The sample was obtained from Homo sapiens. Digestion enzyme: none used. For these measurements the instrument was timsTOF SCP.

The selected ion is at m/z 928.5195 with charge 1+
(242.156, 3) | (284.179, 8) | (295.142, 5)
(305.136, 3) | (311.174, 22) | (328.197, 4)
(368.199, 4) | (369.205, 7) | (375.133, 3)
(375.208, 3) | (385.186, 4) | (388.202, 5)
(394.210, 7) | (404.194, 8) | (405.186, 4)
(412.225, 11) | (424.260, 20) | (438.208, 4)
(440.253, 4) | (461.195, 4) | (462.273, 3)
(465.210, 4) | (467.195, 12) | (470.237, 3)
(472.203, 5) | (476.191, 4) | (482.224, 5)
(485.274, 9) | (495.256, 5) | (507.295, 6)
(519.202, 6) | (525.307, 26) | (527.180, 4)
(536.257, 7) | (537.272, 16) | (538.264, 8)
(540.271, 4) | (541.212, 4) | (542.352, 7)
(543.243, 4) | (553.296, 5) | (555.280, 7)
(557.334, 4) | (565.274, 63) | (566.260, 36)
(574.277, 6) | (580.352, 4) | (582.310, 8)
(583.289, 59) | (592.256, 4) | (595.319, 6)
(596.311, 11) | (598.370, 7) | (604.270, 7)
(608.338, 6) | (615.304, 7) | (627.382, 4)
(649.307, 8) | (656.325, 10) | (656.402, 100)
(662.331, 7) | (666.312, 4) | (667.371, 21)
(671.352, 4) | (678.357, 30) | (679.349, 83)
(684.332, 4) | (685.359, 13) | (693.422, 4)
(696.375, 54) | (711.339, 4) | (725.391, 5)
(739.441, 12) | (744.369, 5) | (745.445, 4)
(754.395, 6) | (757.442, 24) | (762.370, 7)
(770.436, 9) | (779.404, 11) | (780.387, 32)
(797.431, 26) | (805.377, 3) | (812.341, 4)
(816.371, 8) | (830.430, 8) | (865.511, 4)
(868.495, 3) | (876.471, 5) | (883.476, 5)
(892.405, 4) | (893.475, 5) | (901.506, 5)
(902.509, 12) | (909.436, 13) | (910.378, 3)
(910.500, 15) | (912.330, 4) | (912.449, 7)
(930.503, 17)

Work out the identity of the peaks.
656.402 is y6+ | 757.442 is y7+ | 583.289 is b6+ | 696.375 is b7+ | 797.431 is b8+ | 739.441 is y7-H2O+ | 467.195 is b5-NH3+ | 565.274 is b6-H2O+ | 566.260 is b6-NH3+ | 678.357 is b7-H2O+ | 679.349 is b7-NH3+ | 779.404 is b8-H2O+ | 780.387 is b8-NH3+ | 910.500 is parent-H2O+ | 311.174 is PNV internal | 412.225 is TPNV internal | 424.260 is PNVL internal | 525.307 is PNVLT internal

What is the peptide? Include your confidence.
GNTPNVLTL - 99%

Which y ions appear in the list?
y6 and y7.

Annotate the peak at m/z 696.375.
Peak m/z 696.375 -> b7+: the first 7 residues (GNTPNVL), charge 1+.